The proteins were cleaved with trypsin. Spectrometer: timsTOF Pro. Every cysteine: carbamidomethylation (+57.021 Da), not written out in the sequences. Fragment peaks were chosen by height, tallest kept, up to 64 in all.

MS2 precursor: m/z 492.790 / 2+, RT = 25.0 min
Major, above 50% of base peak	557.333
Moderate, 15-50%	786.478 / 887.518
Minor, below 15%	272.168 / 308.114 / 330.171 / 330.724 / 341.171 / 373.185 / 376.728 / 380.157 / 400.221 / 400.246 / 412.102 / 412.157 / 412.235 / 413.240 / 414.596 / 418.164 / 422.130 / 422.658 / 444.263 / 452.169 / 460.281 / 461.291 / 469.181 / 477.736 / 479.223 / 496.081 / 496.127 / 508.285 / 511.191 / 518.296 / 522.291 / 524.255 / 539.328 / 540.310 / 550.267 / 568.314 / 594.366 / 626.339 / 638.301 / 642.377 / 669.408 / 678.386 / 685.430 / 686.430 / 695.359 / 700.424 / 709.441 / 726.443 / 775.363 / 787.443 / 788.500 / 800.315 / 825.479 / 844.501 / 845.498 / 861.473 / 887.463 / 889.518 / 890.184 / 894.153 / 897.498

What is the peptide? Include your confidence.
PTTKPLTAR - 99%

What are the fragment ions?
- y4+, 460.281
- y5+, 557.333
- y6+, 685.430
- y7+, 786.478
- y8+, 887.518
- y8++, 444.263
- y3-NH3+, 330.171
- y5-H2O+, 539.328
- y5-NH3+, 540.310

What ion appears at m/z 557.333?
m/z 557.333 is assigned as y5+, that is, the last 5 residues (PLTAR), charge 1+.

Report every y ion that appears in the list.
y4, y5, y6, y7 and y8.